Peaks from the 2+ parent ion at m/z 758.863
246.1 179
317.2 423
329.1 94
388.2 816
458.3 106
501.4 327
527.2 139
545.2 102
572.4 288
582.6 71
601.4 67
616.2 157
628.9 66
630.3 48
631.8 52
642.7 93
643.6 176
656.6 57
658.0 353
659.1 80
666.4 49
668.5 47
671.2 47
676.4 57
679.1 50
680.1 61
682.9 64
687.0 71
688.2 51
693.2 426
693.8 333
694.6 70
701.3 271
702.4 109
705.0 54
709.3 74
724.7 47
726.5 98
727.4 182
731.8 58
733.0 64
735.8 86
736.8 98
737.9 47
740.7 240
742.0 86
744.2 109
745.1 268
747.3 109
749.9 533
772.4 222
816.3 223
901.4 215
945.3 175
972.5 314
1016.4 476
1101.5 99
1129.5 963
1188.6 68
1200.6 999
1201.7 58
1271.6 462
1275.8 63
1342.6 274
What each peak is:
mz,ion
246.1,y2 +AR
317.2,y3 +A
388.2,y4 +A
501.4,y5 +L
572.4,y6 +A
701.3,y7 +E
772.4,y8 +A
901.4,y9 +E
972.5,y10 +A
1101.5,y11 +E
1188.6,y12 +S
329.1,b4
545.2,b6 +SE
616.2,b7 +A
816.3,b9 +EA
945.3,b10 +E
1016.4,b11 +A
1129.5,b12 +L
1200.6,b13 +A
1271.6,b14 +A
1342.6,b15 +A
527.2,b6-H2O
727.4,b8-H2O
749.9,prec-H2O^2
702.4,y7 13C
1201.7,b13 13C
Sequence: (ac)-AGASSEAEAEALAAAR (confidence 99%)
PTMs: acetylation on the N-terminus
Intensity explained: 67%
Backbone bonds with an ion: 12 of 15
Protein match: non-specific serine/threonine protein kinase (Tp53rkb, D3ZCD7)
Protein positions: 2-17
Neutral mass: 1515.711 Da
Residues whose order the peaks leave open: A1-S4

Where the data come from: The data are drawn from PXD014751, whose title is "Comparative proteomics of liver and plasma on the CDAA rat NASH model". The sample material stems from Rattus norvegicus. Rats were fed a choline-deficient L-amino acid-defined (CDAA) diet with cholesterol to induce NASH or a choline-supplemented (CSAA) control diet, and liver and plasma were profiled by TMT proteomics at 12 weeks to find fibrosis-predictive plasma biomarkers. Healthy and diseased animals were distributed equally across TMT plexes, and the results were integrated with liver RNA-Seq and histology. The protease here was trypsin. Instrument: Orbitrap Fusion Lumos, CID. Fragments were measured at unit resolution, so match them within 0.5 m/z.